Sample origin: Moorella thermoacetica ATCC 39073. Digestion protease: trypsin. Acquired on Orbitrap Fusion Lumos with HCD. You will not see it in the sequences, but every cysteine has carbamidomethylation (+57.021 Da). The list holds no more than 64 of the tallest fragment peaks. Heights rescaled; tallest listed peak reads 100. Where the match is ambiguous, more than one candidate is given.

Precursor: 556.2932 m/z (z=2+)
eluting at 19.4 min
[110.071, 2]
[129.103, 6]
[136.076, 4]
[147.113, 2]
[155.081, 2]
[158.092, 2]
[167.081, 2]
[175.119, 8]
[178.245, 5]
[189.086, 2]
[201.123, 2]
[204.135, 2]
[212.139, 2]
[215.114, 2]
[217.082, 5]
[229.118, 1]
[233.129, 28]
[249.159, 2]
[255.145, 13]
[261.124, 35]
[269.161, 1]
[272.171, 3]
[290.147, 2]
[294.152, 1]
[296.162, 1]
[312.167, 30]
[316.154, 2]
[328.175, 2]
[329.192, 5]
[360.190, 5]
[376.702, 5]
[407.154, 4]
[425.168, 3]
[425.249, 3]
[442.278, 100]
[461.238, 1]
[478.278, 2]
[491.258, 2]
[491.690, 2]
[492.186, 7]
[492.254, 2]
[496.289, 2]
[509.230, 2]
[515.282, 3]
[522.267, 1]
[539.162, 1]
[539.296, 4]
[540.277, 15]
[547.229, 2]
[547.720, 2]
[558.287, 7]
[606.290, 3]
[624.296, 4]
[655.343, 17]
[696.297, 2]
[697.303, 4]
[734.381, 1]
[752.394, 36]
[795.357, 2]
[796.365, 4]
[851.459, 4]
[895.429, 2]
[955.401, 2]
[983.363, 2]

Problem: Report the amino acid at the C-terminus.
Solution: K = lysine.

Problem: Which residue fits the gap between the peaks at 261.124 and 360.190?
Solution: The spacing comes out at 99.066. That corresponds to valine (V), residue mass 99.068.

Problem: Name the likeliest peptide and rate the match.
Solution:
1. PYVPPPAQDK: 0.99

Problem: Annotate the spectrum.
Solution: 129.103 [y1-H2O]; 136.076 [immonium Y]; 147.113 [y1]; 233.129 [a2]; 261.124 [b2]; 328.175 [y6^2]; 360.190 [b3]; 376.702 [y7^2]; 461.238 [y4]; 491.258 [int. PPPAQ]; 540.277 [y5-H2O]; 558.287 [y5]; 606.290 [int. PPPAQD]; 655.343 [y6]; 734.381 [y7-H2O]; 752.394 [y7]; 851.459 [y8]

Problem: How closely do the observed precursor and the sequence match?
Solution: The computed m/z is 556.2928; the error is therefore +0.8 ppm.

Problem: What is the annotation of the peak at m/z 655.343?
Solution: m/z 655.343 is assigned as y6, that is, the last 6 residues (PPAQDK), charge 1+.